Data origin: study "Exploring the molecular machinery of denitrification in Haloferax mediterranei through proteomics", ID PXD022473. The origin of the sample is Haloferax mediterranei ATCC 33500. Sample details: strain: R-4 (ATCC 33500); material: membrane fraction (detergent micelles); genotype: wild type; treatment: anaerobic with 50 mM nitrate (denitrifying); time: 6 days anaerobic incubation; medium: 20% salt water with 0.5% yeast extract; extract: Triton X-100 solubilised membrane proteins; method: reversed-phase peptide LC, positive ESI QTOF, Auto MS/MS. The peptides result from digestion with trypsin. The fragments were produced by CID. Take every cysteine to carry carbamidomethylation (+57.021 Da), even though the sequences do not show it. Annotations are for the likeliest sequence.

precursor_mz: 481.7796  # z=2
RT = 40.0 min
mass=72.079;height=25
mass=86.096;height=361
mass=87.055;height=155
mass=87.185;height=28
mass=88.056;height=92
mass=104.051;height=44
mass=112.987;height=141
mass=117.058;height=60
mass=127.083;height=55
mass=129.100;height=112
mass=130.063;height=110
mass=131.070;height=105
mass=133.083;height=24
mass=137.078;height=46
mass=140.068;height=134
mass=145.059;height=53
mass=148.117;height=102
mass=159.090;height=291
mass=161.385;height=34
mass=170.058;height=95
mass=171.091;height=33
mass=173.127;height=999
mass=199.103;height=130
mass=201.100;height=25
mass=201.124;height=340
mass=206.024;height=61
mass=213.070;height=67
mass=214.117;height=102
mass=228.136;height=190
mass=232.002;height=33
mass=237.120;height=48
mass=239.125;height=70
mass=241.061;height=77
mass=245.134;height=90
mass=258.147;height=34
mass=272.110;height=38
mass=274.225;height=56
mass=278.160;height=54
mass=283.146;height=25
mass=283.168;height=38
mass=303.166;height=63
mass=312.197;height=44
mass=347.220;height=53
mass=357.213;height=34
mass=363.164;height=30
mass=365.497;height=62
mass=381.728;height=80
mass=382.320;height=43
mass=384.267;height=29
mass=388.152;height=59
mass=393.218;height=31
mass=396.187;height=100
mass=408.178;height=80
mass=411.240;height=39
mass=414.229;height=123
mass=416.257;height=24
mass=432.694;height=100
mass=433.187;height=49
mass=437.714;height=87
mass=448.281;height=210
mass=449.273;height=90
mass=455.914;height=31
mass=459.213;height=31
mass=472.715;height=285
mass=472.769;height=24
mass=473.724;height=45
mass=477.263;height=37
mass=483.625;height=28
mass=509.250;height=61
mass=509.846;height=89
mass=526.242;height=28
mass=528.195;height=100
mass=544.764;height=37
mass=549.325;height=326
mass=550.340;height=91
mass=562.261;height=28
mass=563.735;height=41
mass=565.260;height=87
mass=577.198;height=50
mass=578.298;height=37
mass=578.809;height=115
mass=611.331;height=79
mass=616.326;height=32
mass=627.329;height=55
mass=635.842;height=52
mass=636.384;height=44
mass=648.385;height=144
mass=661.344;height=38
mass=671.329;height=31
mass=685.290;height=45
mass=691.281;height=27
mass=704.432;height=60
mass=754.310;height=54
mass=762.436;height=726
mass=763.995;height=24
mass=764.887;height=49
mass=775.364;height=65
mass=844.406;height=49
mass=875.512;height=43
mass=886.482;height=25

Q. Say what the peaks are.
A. 173.127 -> a2, 762.436 -> y7, 86.096 -> L/I immonium, 201.124 -> b2, 549.325 -> y5, 448.281 -> y4, 87.055 -> N immonium, 648.385 -> y6, 414.229 -> b4, 381.728 -> y7(2+), 875.512 -> y8, 616.326 -> b6, 72.079 -> V immonium, 472.769 -> p-18(2+)

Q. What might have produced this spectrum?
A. SLNVTTSIK (almost certain)